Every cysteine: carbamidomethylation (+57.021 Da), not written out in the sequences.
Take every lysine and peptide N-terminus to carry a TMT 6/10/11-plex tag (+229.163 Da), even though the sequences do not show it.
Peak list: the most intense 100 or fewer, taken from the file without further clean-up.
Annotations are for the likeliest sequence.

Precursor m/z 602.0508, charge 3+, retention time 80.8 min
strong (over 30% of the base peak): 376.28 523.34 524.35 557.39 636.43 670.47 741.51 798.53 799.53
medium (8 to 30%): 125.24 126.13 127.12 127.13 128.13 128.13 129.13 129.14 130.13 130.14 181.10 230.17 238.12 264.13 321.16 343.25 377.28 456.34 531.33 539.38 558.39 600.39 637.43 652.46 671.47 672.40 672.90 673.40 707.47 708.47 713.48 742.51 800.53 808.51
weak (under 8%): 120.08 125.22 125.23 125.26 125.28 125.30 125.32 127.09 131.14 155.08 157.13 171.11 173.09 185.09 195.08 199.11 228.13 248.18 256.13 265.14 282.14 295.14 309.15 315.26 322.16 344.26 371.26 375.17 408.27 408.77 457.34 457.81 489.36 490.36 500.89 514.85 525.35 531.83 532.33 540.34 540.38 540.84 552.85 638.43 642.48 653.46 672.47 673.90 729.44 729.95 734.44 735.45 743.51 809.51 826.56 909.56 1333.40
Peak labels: {"376.28": "y1", "523.34": "y2", "636.43": "y3", "707.47": "y4", "808.51": "y5", "909.56": "y6", "343.25": "b1", "456.34": "b2", "557.39": "b3", "670.47": "b4", "741.51": "b5", "798.53": "b6", "539.38": "b3-H2O", "652.46": "b4-H2O", "315.26": "a1", "642.48": "a4", "127.09": "int. GP-CO", "155.08": "int. GP", "171.11": "int. PT-CO", "173.09": "int. TA", "181.10": "int. PT-H2O", "199.11": "int. PT", "238.12": "int. GPT-H2O", "256.13": "int. GPT", "120.08": "immonium F", "230.17": "tag ion", "126.13": "tag reporter", "127.12": "tag reporter", "127.13": "tag reporter", "128.13": "tag reporter", "128.13": "tag reporter", "129.13": "tag reporter", "129.14": "tag reporter", "130.13": "tag reporter", "130.14": "tag reporter", "131.14": "tag reporter", "344.26": "b1 iso1", "377.28": "y1 iso1", "457.34": "b2 iso1", "524.35": "y2 iso1", "525.35": "y2 iso2", "540.38": "b3-H2O iso1", "558.39": "b3 iso1", "637.43": "y3 iso1", "638.43": "y3 iso2", "653.46": "b4-H2O iso1", "671.47": "b4 iso1", "672.47": "b4 iso2", "708.47": "y4 iso1", "742.51": "b5 iso1", "743.51": "b5 iso2", "799.53": "b6 iso1", "800.53": "b6 iso2", "809.51": "y5 iso1"}
Sequence: IITLAGPTTAIFK (prob. 0.99)
Mods: only the fixed ones
Formula: C80[13C]8H148N16[15N]2O21
Precursor error: +1.7 ppm
Matched intensity: 77%
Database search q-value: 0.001
Protein match: Poly(rC) binding protein 2 (PCBP2, A0A8C5CPJ7)
Protein positions: 39-51
Protein's organism: Gadus morhua
Stretches of unproven order: none

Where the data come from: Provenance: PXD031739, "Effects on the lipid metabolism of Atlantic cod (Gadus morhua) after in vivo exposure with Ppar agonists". The sample originates from Gadus morhua. Sample details: material: liver. Digested with trypsin. Peptides were fragmented with HCD and the spectra were recorded on Q Exactive.